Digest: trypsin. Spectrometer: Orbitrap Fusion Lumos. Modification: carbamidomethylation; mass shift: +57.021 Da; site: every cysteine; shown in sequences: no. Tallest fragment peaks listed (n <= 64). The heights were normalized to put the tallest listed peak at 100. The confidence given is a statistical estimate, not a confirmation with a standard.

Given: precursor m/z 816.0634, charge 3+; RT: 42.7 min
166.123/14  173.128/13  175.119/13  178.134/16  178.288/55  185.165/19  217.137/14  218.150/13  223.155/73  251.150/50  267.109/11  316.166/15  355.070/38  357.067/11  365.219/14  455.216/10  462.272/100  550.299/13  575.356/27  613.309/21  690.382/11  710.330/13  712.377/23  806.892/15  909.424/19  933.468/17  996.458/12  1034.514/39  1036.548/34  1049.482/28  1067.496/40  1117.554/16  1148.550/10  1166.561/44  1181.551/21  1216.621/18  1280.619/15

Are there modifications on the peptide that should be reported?
Yes, this peptide carries oxidation on M13.

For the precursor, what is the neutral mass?
2445.168 Da, obtained as 3 × (m/z − 1.00728).

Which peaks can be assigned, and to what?
y4 at 462.272, int(HL-CO) at 223.155, int(HL) at 251.150, b11 at 1166.561, b10 at 1067.496, y9 at 1034.514, b10-H2O at 1049.482, y5 at 575.356, y10 at 1181.551, b8 at 909.424, y11-CH4SO at 1216.621, y8 at 933.468, y10-CH4SO at 1117.554, y11 at 1280.619, int(PFA) at 316.166, y3 at 365.219, b5 at 550.299, y2 at 218.150, b6 at 710.330, b9 at 996.458, y6 at 690.382, b2 at 267.109, b8²⁺ at 455.216, b11-H2O at 1148.550

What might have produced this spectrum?
1. EHLGLCQASAVVM[Oxidation]TQDDLPFAK, secure

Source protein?
UDP-3-O-(3-hydroxymyristoyl)glucosamine N-acyltransferase (lpxD, P65323), residues 49 to 70.

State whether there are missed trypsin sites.
No, none.